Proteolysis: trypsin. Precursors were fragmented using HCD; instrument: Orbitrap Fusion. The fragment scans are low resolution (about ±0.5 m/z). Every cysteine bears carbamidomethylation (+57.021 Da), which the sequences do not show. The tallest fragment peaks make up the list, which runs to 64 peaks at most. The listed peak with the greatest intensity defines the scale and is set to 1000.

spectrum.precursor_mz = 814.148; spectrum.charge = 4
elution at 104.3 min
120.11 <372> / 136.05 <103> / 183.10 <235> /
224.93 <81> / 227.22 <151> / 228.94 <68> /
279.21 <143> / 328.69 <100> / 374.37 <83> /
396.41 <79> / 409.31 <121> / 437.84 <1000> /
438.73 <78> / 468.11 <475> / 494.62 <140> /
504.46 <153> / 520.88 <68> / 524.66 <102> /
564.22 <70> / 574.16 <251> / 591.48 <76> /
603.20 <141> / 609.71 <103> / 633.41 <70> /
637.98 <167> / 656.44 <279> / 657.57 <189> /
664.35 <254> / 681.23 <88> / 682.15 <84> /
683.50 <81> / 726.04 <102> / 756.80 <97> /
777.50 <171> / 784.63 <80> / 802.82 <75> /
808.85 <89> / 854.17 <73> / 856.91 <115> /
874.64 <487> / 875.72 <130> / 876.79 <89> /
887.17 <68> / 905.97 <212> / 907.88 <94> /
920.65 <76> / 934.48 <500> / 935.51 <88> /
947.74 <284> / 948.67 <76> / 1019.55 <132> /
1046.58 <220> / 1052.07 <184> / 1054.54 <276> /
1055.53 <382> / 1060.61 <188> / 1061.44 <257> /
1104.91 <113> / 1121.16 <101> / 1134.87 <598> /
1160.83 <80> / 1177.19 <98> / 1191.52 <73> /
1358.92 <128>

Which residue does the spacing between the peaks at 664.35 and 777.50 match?
Gap: 113.15 | Match: leucine or isoleucine (L/I) | Residue mass: 113.08

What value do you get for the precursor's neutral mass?
3252.563 Da, where the mass equals 4 times (m/z − 1.00728).

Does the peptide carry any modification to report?
None to report.

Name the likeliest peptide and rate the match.
- HSATQMYDLVADIERYPEFLPLCESLR (confidence 0.99)

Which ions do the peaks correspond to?
imm(F): 120.11
b(6)^2: 328.69
y(7)^2: 437.84
b(8)^2: 468.11
y(8)^2: 494.62
y(4): 504.46
b(9)^2: 524.66
b(10)^2: 574.16
b(11)^2: 609.71
b(6): 656.44
y(5): 664.35
y(11)^2: 681.23
b(19)^3: 756.80
y(6): 777.50
y(7): 874.64
y(7) isotope: 875.72
b(8): 934.48
b(8) isotope: 935.51
b(16)^2: 947.74
y(17)^2: 1054.54
b(18)^2: 1060.61
y(9): 1134.87
y(19)^2: 1160.83

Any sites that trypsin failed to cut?
1, located after R15.

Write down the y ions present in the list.
y4, y5, y6, y7, y8, y9, y11, y17 and y19.

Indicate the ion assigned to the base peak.
m/z 437.84 is y(7)^2: the last 7 residues (PLCESLR), charge 2+.